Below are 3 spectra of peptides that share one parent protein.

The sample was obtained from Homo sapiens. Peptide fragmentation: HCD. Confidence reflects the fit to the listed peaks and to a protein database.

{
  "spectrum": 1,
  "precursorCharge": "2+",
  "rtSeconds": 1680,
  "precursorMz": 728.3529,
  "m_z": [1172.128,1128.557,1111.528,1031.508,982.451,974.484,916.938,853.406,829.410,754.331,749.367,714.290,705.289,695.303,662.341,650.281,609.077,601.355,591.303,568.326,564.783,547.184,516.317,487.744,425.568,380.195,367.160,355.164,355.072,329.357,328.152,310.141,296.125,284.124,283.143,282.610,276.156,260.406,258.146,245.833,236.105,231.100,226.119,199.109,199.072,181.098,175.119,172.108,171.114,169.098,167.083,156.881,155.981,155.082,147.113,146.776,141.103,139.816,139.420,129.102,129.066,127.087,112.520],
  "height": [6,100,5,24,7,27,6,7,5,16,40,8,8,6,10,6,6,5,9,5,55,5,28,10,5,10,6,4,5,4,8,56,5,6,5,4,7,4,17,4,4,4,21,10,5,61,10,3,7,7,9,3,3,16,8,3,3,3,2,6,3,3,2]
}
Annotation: {"y(1) +K": 147.113, "y(2) +E": 276.156, "y(5) +SEV": 591.303, "y(6) +A": 662.341, "y(7) +S": 749.367, "y(9) +PQ": 974.484, "y(9)++": 487.744, "y(10) +G": 1031.508, "y(11) +P": 1128.557, "y(11)++": 564.783, "b(2) +PT": 199.109, "b(3) +E": 328.152, "y(1)-H2O": 129.102, "y(2)-H2O": 258.146, "y(11)-NH3": 1111.528, "b(2)-H2O": 181.098, "b(3)-H2O": 310.141, "a(2)": 171.114, "internal PG-CO": 127.087, "internal PG": 155.082, "internal PQ": 226.119, "internal TE": 231.100, "internal GPQ": 283.143, "internal EPG": 284.124, "internal PGPQ": 380.195}
First choice: PTEPGPQSASEVEK, 0.99

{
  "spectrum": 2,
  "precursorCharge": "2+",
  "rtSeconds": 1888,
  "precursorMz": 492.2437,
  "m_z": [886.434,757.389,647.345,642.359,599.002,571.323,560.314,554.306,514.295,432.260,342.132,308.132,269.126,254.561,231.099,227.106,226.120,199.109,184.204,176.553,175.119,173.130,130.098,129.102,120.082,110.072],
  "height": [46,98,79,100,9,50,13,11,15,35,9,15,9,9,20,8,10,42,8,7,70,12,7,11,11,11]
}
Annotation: {"y(1) +R": 175.119, "y(4) +PLE": 514.295, "y(5) +G": 571.323, "y(6) +A": 642.359, "y(7) +D": 757.389, "y(8) +Q[+0.9840]": 886.434, "b(2) +PQ[+0.9840]": 227.106, "b(3) +D": 342.132, "y(5)-NH3": 554.306, "a(2)": 199.109, "internal AGP": 226.120}
First choice: PQ[+0.9840]DAGPLER, 0.99

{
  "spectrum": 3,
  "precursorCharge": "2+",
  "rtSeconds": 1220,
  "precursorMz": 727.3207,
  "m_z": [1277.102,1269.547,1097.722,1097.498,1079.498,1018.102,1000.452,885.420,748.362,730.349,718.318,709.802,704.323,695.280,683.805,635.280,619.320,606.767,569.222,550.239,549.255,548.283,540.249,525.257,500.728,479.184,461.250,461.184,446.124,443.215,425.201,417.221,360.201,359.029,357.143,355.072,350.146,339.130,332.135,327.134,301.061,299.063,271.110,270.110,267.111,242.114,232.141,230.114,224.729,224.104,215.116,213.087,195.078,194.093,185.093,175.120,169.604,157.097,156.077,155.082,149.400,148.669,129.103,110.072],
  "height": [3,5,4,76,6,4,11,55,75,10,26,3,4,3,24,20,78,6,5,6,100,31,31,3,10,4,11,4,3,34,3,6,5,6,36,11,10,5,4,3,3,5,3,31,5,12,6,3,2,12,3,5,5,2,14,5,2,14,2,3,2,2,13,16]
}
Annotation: {"y(1) +R": 175.120, "y(2) +G": 232.141, "y(3) +Q": 360.201, "y(4) +T": 461.250, "y(5) +S": 548.283, "y(6) +A": 619.320, "y(7) +E": 748.362, "y(8) +H": 885.420, "y(8)++": 443.215, "y(9) +D": 1000.452, "y(9)++": 500.728, "y(10) +P": 1097.498, "y(10)++": 549.255, "y(11)++ +D": 606.767, "y(12) +G": 1269.547, "y(12)++": 635.280, "y(13)++ +P": 683.805, "b(2) +SP": 185.093, "b(3) +G": 242.114, "b(4) +D": 357.143, "b(6) +PD": 569.222, "y(2)-NH3": 215.116, "y(7)-H2O": 730.349, "y(10)-H2O": 1079.498, "y(10)-H2O++": 540.249, "b(3)-H2O": 224.104, "b(4)-H2O": 339.130, "a(2)": 157.097, "precursor-H2O++": 718.318, "internal PG": 155.082, "internal DP": 213.087, "internal TQ": 230.114, "internal HE": 267.111, "internal PGD": 270.110, "internal PDH": 350.146, "imm(H)": 110.072}
First choice: SPGDPDHEASTQGR, 0.99

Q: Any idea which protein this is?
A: Opioid growth factor receptor (OGFR, Q9NZT2).

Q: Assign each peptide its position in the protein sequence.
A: SPGDPDHEASTQGR (315-328), PQDAGPLER (352-360), PTEPGPQSASEVEK (396-409).

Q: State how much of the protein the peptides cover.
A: Of the 677 residues in the protein, the peptides cover 37, or 5%.